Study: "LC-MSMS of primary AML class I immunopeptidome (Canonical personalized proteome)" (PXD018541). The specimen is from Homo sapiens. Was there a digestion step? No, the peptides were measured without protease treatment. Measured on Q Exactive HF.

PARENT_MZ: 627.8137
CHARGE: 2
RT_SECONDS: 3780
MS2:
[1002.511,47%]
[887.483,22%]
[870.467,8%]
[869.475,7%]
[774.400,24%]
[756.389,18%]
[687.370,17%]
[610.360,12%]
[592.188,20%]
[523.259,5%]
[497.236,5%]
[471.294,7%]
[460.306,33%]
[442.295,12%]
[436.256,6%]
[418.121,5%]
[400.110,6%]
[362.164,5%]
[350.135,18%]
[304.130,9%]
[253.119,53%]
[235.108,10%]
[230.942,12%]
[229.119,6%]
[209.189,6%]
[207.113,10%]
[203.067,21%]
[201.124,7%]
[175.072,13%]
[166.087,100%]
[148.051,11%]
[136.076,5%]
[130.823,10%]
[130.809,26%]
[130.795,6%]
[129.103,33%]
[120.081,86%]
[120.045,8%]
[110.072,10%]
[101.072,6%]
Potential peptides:
  KTLQTDSIDSF | 99%
Molecular formula: C54H87N13O21; Calculated monoisotopic mass: 1253.6139 Da; Precursor error: -0.9 ppm; Explained intensity: 64%; From protein: Retinoblastoma-associated protein (RB1, P06400); Residues: 341-351; Precursor neutral mass: 1253.613 Da; Residues the ladder does not order: K1-Q4, T5-D6
Annotated peaks:
166.087 → y1+ +F
253.119 → y2+ +S
471.294 → b4+
687.370 → b6+ +TD
774.400 → b7+ +S
887.483 → b8+ +I
1002.511 → b9+ +D
235.108 → y2-H2O+
350.135 → y3-H2O+
756.389 → b7-H2O+
869.475 → b8-H2O+
175.072 → internal DS-CO
201.124 → internal SI
203.067 → internal DS
229.119 → internal ID
101.072 → immonium Q
120.081 → immonium F